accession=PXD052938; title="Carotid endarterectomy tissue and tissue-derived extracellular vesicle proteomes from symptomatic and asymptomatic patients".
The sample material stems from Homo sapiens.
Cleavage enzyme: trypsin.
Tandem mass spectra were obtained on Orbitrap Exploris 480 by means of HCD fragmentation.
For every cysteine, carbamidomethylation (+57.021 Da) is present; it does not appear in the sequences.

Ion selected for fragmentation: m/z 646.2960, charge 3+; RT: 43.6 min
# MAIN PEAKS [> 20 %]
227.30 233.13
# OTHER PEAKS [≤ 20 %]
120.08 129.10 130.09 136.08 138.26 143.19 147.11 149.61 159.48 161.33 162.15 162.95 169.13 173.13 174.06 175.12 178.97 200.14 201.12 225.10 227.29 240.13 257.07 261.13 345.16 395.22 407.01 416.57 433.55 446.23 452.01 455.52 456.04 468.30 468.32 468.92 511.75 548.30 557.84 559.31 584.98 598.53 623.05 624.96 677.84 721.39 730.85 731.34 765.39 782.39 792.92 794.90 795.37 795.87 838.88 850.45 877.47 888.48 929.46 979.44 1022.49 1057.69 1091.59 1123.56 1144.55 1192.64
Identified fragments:
147.11: y1 +K
446.23: y4 +PSD
559.31: y5 +L
1022.49: y9
511.75: y9^2
730.85: y12^2 +FTW[Trp->Kynurenin]
795.37: y13^2 +E
838.88: y14^2 +S
261.13: b2 +M[Oxidation]I
129.10: y1-H2O
130.09: y1-NH3
233.13: a2
624.96: prec-CH4SO^3
120.08: imm. F
731.34: y12^2+i
795.87: y13^2+i
Call: M[Oxidation]ISEFTW[Trp->Kynurenin]PNHDLPSDK [40%]; or anything else [60%]